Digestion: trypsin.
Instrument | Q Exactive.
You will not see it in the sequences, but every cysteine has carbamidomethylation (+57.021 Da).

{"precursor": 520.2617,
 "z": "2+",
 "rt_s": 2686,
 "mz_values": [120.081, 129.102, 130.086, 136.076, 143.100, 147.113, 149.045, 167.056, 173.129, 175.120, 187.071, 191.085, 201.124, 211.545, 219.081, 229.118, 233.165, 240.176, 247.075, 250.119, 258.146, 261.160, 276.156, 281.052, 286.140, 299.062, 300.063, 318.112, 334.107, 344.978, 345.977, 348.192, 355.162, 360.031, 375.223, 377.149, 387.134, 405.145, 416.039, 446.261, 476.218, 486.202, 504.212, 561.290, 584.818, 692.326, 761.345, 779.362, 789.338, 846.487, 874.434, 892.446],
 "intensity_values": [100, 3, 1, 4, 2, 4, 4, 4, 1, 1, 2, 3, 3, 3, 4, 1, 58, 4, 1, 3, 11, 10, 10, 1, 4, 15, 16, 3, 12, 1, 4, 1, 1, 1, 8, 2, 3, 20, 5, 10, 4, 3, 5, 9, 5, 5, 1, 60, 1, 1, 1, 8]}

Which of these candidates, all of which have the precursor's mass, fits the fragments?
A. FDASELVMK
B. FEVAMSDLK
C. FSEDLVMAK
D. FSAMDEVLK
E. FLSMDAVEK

E.

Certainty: high, 99%
Ions assigned:
- 147.11: y1 +K
- 276.16: y2 +E
- 375.22: y3 +V
- 446.26: y4 +A
- 561.29: y5 +D
- 692.33: y6 +M
- 779.36: y7 +S
- 892.45: y8 +L
- 261.16: b2 +FL
- 348.19: b3 +S
- 129.10: y1-H2O
- 130.09: y1-NH3
- 258.15: y2-H2O
- 761.35: y7-H2O
- 874.43: y8-H2O
- 233.17: a2
- 173.13: LS-CO internal
- 187.07: DA internal
- 191.09: SM-CO internal
- 201.12: LS internal
- 219.08: SM internal
- 229.12: VE internal
- 247.08: MD internal
- 286.14: DAV internal
- 318.11: MDA internal
- 334.11: SMD internal
- 405.15: SMDA internal
- 120.08: imm. F